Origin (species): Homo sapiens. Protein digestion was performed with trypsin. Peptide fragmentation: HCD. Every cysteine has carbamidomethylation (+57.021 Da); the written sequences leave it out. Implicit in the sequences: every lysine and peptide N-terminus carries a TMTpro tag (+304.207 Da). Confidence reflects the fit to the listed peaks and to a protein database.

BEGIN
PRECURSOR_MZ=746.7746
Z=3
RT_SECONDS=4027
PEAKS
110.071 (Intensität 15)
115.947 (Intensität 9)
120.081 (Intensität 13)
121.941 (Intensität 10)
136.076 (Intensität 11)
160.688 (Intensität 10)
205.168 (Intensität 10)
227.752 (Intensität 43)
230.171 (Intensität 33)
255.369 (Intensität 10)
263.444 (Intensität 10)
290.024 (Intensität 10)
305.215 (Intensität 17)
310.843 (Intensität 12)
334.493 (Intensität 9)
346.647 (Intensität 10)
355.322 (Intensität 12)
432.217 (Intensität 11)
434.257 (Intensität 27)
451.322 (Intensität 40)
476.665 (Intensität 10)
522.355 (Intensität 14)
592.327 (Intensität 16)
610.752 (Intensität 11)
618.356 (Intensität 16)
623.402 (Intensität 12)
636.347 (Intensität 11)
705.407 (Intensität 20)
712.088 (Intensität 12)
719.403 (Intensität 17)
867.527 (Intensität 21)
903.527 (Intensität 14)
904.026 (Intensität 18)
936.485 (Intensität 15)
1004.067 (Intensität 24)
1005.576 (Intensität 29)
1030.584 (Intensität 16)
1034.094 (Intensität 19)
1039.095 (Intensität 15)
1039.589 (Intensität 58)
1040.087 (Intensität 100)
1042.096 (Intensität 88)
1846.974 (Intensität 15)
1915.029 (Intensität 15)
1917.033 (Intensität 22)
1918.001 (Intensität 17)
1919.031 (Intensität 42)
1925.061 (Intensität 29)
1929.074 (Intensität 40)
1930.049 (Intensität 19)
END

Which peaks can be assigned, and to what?
y1 +K (451.32); y2 +A (522.36); y3 +T (623.40); y5 +PF (867.53); b1 +E (434.26); b3 +SA (592.33); b4 +I (705.41); b7-NH3 (1030.58); immonium F (120.08); tag ion (305.22)

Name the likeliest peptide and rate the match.
ESAIVSRPLNPFTAK - 0.99

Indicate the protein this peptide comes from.
Nitric oxide synthase-interacting protein (NOSIP, Q9Y314), residues 118 to 132.

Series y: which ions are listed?
y1, y2, y3 and y5.

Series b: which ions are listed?
b1, b3 and b4.